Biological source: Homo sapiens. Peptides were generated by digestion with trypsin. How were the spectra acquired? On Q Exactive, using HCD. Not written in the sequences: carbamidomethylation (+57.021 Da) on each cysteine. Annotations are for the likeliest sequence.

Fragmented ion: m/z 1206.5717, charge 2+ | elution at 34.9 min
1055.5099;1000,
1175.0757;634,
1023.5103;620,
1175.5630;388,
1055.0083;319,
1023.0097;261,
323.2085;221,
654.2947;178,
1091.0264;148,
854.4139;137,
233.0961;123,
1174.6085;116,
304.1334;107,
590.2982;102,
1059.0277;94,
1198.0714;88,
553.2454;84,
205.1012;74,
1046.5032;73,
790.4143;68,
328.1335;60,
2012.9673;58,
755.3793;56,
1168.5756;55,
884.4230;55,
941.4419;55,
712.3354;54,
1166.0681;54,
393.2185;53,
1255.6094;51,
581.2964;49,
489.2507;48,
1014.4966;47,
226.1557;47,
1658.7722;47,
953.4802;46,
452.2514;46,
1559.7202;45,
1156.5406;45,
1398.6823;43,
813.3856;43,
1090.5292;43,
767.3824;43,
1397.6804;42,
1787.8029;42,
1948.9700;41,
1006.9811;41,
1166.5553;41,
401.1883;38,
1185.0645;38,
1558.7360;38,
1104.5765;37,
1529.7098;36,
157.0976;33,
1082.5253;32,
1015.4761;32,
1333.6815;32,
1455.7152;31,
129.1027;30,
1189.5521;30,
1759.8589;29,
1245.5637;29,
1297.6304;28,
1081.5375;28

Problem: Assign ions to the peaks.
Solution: 393.2185: y3, 553.2454: y4, 654.2947: y5, 767.3824: y6, 854.4139: y7, 953.4802: y8, 1081.5375: y9, 1168.5756: y10, 1397.6804: y12, 1055.0083: y18++, 1090.5292: y19++, 233.0961: b2, 304.1334: b3, 401.1883: b4, 755.3793: b7, 884.4230: b8, 1558.7360: b14, 129.1027: y1-H2O, 489.2507: y4-CH4SO, 590.2982: y5-CH4SO, 790.4143: y7-CH4SO, 1104.5765: y10-CH4SO, 1333.6815: y12-CH4SO, 1023.0097: y18-CH4SO++, 1046.5032: y18-NH3++, 205.1012: a2, 323.2085: int PPK, 452.2514: int PPKE, 581.2964: int PPKEE, 712.3354: int PPKEEM, 1023.5103: y18-CH4SO++ M+1, 1398.6823: y12 M+1

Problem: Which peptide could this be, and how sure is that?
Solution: TMAPPKEEMTQSQVSITCM[Oxidation]VK
ID confidence: confident